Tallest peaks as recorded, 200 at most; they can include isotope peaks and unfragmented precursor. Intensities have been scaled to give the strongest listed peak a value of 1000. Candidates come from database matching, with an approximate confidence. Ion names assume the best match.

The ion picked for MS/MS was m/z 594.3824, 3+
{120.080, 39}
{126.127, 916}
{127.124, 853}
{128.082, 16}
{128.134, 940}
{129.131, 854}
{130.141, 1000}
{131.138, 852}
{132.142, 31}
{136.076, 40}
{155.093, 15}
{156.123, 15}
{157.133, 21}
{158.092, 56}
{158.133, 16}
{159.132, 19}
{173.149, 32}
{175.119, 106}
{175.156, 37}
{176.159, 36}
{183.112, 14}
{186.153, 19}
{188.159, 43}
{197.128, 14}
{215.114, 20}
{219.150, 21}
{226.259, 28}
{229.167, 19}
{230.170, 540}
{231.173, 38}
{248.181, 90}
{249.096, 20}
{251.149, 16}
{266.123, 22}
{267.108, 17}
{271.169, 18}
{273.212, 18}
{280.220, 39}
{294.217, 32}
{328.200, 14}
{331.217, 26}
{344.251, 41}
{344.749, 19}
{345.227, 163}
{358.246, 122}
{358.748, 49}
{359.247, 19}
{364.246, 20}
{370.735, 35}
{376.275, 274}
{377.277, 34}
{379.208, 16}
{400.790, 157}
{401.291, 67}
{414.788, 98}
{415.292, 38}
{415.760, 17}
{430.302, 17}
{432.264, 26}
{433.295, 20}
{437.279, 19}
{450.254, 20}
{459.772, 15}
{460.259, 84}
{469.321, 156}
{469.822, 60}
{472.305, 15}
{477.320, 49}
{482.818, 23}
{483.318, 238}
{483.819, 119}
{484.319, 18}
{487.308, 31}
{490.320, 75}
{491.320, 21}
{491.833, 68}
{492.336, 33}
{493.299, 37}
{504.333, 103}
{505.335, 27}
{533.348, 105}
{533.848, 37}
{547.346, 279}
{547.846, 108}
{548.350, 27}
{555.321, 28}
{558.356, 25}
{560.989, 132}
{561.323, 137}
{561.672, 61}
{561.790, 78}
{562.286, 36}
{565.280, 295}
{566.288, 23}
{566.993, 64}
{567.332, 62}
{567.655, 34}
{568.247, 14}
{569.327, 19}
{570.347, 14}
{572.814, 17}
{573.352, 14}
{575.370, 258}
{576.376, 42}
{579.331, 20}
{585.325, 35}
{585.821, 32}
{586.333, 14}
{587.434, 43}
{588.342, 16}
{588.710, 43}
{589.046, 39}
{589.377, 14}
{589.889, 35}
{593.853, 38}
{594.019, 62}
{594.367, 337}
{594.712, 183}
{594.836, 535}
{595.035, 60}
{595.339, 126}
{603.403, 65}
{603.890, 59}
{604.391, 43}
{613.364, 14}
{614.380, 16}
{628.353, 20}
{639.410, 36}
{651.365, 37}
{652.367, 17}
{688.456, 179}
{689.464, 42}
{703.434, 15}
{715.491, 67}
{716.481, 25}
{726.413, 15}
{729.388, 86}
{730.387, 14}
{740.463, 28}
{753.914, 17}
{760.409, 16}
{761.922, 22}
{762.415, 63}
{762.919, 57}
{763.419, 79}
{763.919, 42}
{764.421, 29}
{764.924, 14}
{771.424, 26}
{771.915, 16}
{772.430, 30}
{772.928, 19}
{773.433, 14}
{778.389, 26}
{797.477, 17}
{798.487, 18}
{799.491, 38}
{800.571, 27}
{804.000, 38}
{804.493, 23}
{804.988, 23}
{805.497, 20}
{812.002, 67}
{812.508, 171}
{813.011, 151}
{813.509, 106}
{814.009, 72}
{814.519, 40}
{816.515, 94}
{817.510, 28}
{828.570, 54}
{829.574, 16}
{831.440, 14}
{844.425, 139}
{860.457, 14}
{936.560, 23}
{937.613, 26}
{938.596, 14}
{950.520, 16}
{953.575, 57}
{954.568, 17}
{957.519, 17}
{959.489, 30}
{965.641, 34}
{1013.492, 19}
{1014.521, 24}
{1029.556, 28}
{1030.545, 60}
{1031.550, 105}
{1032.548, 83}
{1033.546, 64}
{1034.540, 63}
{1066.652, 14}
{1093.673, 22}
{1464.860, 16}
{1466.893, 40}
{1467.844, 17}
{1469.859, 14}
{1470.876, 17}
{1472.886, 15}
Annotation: 126.127 = reporter ion | 127.124 = reporter ion | 128.134 = reporter ion | 129.131 = reporter ion | 130.141 = reporter ion | 131.138 = reporter ion | 132.142 = reporter ion+i | 230.170 = tag ion | 231.173 = tag ion+i | 294.217 = b1²⁺ | 358.246 = b2²⁺ | 358.748 = b2²⁺+i | 359.247 = b2²⁺+2i | 376.275 = y1 | 377.277 = y1+i | 379.208 = internal-QIH | 414.788 = b3²⁺ | 415.292 = b3²⁺+i | 483.318 = b4²⁺ | 483.819 = b4²⁺+i | 484.319 = b4²⁺+2i | 487.308 = y2-NH3 | 504.333 = y2 | 505.335 = y2+i | 547.346 = b5²⁺ | 547.846 = b5²⁺+i | 548.350 = b5²⁺+2i | 575.370 = y3 | 576.376 = y3+i | 587.434 = b1 | 588.710 = precursor-NH3³⁺ | 589.046 = precursor-NH3³⁺+i | 589.377 = precursor-NH3³⁺+2i | 603.890 = b6²⁺ | 604.391 = b6²⁺+i | 639.410 = b7²⁺ | 688.456 = y4 | 689.464 = y4+i | 703.434 = b8²⁺ | 715.491 = b2 | 799.491 = y5-NH3 | 800.571 = a3 | 816.515 = y5 | 828.570 = b3 | 829.574 = b3+i | 953.575 = y6 | 965.641 = b4 | 1066.652 = y7 | 1093.673 = b5
Best candidate: [+229.1629]-K[+229.1629]QIHQIAQK[+229.1629] (99%)
Elemental formula: C72[13C]12H144N19[15N]3O19; Monoisotopic mass: 1780.1292 Da; Precursor mass error: -2.1 ppm; Share of listed intensity explained: 55%; Cleavages seen: 8 of 8; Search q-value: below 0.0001; Source protein: NF-kappa-B-repressing factor (NKRF, O15226); Observed mass: 1780.125 Da

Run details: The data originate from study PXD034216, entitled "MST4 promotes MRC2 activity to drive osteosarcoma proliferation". Derived from Homo sapiens. Experimental condition: strain: SaOS-2; material: osteosarcoma cells; tmt mix: MST4 overexpression and empty vector control, three replicates each. Proteolysis: trypsin. Instrument and fragmentation method: Orbitrap Fusion, HCD.